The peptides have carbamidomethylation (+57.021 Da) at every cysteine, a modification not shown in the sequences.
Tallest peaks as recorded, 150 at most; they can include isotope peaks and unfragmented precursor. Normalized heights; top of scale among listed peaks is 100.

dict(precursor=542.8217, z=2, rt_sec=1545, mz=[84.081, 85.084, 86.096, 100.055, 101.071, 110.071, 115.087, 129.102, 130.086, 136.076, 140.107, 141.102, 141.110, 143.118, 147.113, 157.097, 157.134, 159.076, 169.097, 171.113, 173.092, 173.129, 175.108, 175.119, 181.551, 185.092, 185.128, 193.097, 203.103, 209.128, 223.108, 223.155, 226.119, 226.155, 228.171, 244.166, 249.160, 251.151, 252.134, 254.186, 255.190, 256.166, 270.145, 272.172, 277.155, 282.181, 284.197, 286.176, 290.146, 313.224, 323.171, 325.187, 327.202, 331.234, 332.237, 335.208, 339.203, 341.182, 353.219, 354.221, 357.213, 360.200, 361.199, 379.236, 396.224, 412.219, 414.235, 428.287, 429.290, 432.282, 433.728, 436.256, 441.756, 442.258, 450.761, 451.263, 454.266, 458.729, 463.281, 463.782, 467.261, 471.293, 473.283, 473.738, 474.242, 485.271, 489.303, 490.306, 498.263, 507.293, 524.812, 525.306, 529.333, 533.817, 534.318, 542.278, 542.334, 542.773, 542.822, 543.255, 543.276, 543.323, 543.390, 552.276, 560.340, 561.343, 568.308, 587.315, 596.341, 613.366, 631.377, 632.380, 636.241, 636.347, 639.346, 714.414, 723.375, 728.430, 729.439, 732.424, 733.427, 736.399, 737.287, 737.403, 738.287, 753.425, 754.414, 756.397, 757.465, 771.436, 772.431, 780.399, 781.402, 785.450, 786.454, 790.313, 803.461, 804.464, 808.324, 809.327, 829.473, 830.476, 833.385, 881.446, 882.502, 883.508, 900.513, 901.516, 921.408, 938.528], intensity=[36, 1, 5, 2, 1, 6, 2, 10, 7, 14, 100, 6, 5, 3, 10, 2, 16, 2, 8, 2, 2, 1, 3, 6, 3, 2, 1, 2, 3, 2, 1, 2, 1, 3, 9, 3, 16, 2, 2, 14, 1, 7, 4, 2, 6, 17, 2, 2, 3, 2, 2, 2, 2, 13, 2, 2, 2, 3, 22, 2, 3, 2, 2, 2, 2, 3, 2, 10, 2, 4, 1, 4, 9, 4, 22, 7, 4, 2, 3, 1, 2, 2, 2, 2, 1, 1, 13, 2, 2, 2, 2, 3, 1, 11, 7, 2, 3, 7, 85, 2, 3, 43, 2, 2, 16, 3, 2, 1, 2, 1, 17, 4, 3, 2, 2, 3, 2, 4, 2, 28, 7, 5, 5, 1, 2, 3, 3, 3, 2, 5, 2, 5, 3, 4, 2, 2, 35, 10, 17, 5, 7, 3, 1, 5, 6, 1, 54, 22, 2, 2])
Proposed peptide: K(+56.03)PATAAGTK(+56.03)K
Match probability: 0.75
Other candidates: (+56.03)-KPATAAGTK(+56.03)K, 0.15
Protein match: Histone H1.3 (H1-3, P16402); Protein positions: 161-170; Taxon: Homo sapiens; Observed mass: 1083.629 Da
Matched peaks for the leading candidate: [(147.113, "y1 +K"), (331.234, "y2 +K(+56.03)"), (432.282, "y3 +T"), (489.303, "y4 +G"), (560.340, "y5 +A"), (631.377, "y6 +A"), (732.424, "y7 +T"), (803.461, "y8 +A"), (900.513, "y9 +P"), (450.761, "y9^2"), (282.181, "b2 +K(+56.03)P"), (353.219, "b3 +A"), (454.266, "b4 +T"), (525.306, "b5 +A"), (596.341, "b6 +A"), (754.414, "b8 +GT"), (938.528, "b9 +K(+56.03)"), (129.102, "y1-18"), (130.086, "y1-17"), (313.224, "y2-18"), (471.293, "y4-18"), (613.366, "y6-18"), (714.414, "y7-18"), (785.450, "y8-18"), (882.502, "y9-18"), (441.756, "y9-18^2"), (335.208, "b3-18"), (436.256, "b4-18"), (507.293, "b5-18"), (736.399, "b8-18"), (157.134, "a1"), (254.186, "a2"), (533.817, "precursor-18^2"), (542.822, "precursor^2"), (141.102, "internal-PA-28"), (159.076, "internal-GT"), (169.097, "internal-PA"), (173.092, "internal-AT"), (252.134, "internal-PAT-18"), (270.145, "internal-PAT"), (286.176, "internal-TK(+56.03)"), (341.182, "internal-PATA"), (412.219, "internal-PATAA"), (414.235, "internal-AGTK(+56.03)"), (84.081, "K-17 immonium"), (85.084, "K-17 immonium+i"), (255.190, "a2+i"), (332.237, "y2+i"), (354.221, "b3+i"), (442.258, "y9-18^2+i"), (451.263, "y9^2+i"), (490.306, "y4+i"), (534.318, "precursor-18^2+i"), (543.323, "precursor^2+i"), (561.343, "y5+i"), (632.380, "y6+i"), (733.427, "y7+i"), (737.403, "b8-18+i"), (786.454, "y8-18+i"), (804.464, "y8+i"), (883.508, "y9-18+i"), (901.516, "y9+i")]

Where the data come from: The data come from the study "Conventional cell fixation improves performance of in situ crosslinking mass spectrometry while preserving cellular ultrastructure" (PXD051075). The study's record names Escherichia coli and Homo sapiens. Conditions of this sample: strain: A549; material: cells; treatment: 4% formaldehyde fixation; dose: 1 mM labeling reagent; time: 30 min labeling; medium: Ham's F-12K with 10% FBS. Digestion protease: trypsin. Fragmentation: HCD; instrument: Orbitrap Eclipse.